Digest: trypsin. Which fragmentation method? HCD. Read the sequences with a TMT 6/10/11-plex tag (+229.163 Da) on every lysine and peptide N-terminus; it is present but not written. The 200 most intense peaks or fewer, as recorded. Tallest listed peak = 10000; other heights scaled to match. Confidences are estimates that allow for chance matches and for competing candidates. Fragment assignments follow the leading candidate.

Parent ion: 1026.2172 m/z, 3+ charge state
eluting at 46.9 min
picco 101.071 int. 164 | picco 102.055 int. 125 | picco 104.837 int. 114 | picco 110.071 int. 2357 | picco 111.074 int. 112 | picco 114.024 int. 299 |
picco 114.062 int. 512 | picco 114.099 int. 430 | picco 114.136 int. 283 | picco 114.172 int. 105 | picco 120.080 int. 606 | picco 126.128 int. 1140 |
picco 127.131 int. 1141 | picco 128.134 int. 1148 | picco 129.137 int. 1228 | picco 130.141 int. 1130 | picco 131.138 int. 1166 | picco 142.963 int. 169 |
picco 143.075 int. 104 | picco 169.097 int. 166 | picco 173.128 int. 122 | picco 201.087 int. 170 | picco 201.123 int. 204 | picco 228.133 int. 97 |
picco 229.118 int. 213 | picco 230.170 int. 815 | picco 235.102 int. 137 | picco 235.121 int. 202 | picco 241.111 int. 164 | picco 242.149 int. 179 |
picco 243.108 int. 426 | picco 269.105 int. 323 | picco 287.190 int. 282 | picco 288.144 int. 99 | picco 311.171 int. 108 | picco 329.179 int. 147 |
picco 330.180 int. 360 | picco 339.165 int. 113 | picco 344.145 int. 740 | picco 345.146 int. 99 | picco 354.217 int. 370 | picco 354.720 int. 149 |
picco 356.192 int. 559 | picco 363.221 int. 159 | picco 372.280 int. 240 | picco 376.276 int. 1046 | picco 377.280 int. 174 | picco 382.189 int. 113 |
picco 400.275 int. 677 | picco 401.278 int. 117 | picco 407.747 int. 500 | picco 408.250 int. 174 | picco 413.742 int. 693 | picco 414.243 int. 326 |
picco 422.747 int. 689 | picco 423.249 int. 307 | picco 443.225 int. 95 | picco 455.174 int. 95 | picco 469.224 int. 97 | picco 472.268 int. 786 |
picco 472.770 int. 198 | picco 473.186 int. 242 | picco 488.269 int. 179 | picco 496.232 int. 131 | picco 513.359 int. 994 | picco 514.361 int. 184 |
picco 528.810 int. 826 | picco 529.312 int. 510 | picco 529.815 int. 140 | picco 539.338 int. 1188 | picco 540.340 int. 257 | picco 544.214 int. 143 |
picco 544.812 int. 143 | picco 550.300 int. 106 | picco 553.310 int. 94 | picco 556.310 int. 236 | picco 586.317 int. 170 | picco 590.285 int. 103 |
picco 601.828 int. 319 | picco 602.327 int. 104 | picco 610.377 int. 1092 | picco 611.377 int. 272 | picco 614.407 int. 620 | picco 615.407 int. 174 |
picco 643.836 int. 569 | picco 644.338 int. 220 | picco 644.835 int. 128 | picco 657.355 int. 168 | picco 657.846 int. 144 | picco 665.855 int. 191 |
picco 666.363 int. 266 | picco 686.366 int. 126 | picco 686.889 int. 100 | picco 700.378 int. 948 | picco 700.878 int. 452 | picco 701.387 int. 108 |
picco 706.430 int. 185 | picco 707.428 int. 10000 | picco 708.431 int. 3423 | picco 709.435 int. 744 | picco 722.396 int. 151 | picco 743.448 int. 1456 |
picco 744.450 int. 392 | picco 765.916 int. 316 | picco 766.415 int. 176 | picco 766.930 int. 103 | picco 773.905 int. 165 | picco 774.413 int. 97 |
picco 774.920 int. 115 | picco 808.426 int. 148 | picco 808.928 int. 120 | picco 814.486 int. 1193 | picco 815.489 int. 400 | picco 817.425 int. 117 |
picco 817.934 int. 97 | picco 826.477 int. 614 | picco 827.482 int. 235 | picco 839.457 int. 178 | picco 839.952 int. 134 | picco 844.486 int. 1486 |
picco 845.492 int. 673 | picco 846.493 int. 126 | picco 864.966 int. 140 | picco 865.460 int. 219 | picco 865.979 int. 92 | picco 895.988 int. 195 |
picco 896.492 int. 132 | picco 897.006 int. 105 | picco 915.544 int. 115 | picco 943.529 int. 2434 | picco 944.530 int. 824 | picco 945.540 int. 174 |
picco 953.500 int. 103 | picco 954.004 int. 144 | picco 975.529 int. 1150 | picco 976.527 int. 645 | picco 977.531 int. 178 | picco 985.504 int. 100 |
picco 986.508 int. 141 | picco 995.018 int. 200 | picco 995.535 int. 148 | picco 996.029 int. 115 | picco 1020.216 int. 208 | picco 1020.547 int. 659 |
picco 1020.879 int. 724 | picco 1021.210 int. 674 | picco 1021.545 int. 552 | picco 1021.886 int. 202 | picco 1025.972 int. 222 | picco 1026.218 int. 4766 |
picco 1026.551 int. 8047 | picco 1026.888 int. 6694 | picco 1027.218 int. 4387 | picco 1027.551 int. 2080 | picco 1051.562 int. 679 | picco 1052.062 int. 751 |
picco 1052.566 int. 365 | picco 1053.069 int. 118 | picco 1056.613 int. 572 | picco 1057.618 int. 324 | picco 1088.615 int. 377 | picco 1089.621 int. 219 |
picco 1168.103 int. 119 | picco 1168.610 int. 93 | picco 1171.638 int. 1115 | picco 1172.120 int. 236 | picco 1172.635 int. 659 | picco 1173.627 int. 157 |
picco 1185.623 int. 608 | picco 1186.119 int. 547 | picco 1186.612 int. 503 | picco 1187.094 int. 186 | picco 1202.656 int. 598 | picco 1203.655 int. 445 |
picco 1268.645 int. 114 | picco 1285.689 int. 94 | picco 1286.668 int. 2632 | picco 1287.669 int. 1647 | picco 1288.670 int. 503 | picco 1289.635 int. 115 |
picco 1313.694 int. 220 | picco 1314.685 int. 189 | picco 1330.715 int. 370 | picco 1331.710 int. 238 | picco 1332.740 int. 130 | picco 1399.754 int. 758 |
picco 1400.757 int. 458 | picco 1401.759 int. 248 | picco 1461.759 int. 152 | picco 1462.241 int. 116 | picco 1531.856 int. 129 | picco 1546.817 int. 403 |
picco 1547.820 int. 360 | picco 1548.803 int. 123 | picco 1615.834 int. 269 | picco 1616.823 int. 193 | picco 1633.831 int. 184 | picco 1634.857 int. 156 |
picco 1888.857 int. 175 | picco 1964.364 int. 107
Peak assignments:
- y(1) +K, 376.276
- y(2) +Y, 539.338
- y(3) +A, 610.377
- y(4) +P, 707.428
- y(4)^2, 354.217
- y(5) +H, 844.486
- y(5)^2, 422.747
- y(6) +M, 975.529
- y(6)^2, 488.269
- y(7) +L, 1088.615
- y(7)^2, 544.812
- y(8) +N, 1202.656
- y(8)^2, 601.828
- y(9) +Q, 1330.715
- y(9)^2, 665.855
- y(10)^2 +I, 722.396
- y(11)^2 +S, 765.916
- y(12)^2 +F, 839.457
- y(13)^2 +I, 895.988
- y(14)^2 +D, 953.500
- b(1) +G, 287.190
- b(2) +L, 400.275
- b(3) +L, 513.359
- b(4) +T, 614.407
- b(5) +E, 743.448
- b(6) +A, 814.486
- b(7) +E, 943.529
- b(8) +L, 1056.613
- b(9) +D, 1171.638
- b(10) +D, 1286.668
- b(11) +I, 1399.754
- b(12) +F, 1546.817
- b(19)^2, 1185.623
- y(9)-NH3, 1313.694
- b(10)-H2O, 1268.645
- b(13)-H2O, 1615.834
- a(2), 372.280
- parent-H2O^3, 1020.216
- parent-NH3^3, 1020.547
- parent^3, 1026.218
- PA internal, 169.097
- SI-CO internal, 173.128
- EA internal, 201.087
- SI internal, 201.123
- NL internal, 228.133
- LD internal, 229.118
- HP internal, 235.121
- MH-CO internal, 241.111
- IQ internal, 242.149
- QN internal, 243.108
- MH internal, 269.105
- SIQ-H2O internal, 311.171
- SIQ internal, 329.179
- LDD internal, 344.145
- IQN internal, 356.192
- LMH internal, 382.189
- SIQN internal, 443.225
- ELDD internal, 473.186
- NLMH internal, 496.232
- imm. Q, 101.071
- imm. E, 102.055
- imm. H, 110.071
- imm. F, 120.080
- intact tag, 230.170
- reporter ion, 126.128
- reporter ion, 127.131
- reporter ion, 128.134
- reporter ion, 129.137
- reporter ion, 130.141
- reporter ion, 131.138
- imm. H+i, 111.074
- LDD internal+i, 345.146
- y(4)^2+i, 354.720
- y(1)+i, 377.280
- b(2)+i, 401.278
- y(5)^2+i, 423.249
- b(3)+i, 514.361
- y(2)+i, 540.340
- y(8)^2+i, 602.327
- y(3)+i, 611.377
- b(4)+i, 615.407
- y(4)+i, 708.431
- y(4)+2i, 709.435
- b(5)+i, 744.450
- y(11)^2+i, 766.415
- b(6)+i, 815.489
- y(12)^2+i, 839.952
- y(5)+i, 845.492
- y(5)+2i, 846.493
- y(13)^2+i, 896.492
- b(7)+i, 944.530
- b(7)+2i, 945.540
- y(14)^2+i, 954.004
- y(6)+i, 976.527
- y(6)+2i, 977.531
- parent-NH3^3+i, 1020.879
- parent-NH3^3+2i, 1021.210
- parent-NH3^3+3i, 1021.545
- parent^3+i, 1026.551
- parent^3+2i, 1026.888
- parent^3+3i, 1027.218
- b(8)+i, 1057.618
- y(7)+i, 1089.621
- b(9)+i, 1172.635
- b(19)^2+i, 1186.119
- b(19)^2+2i, 1186.612
- y(8)+i, 1203.655
- b(10)+i, 1287.669
- b(10)+2i, 1288.670
- y(9)+i, 1331.710
- b(11)+i, 1400.757
- b(11)+2i, 1401.759
- b(12)+i, 1547.820
Candidate: GLLTEAELDDIFSIQNLMHPAYK
Estimated confidence: probable
Theoretical neutral mass: 3075.6357 Da | Precursor mass error: -1.9 ppm | Intensity explained: 81% | Neutral mass: 3075.630 Da | Stretches of unproven order: none